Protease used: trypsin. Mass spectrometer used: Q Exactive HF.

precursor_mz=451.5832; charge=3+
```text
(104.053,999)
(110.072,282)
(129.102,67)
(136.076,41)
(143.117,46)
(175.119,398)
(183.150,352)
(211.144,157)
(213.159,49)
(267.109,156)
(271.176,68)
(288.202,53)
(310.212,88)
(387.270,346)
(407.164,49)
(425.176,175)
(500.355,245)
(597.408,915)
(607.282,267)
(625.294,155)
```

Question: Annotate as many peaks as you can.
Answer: {"y1 +R": 175.119, "y2 +I": 288.202, "y3 +V": 387.270, "y4 +I": 500.355, "y5 +P": 597.408, "b2 +HE": 267.109, "b4 +GT": 425.176, "b6 +IS": 625.294, "y2-NH3": 271.176, "b4-H2O": 407.164, "b6-H2O": 607.282, "internal PI-CO": 183.150, "internal PI": 211.144, "internal IV": 213.159, "internal PIV": 310.212, "imm(M)": 104.053, "imm(H)": 110.072}

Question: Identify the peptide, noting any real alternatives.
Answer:
1) HEGTISMPIVIR, 0.99

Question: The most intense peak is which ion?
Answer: For m/z 104.053, the assignment is imm(M): the immonium ion of methionine.

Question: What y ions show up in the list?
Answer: y1, y2, y3, y4 and y5.

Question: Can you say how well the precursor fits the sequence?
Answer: A theoretical m/z of 451.5833 puts the error at -0.3 ppm.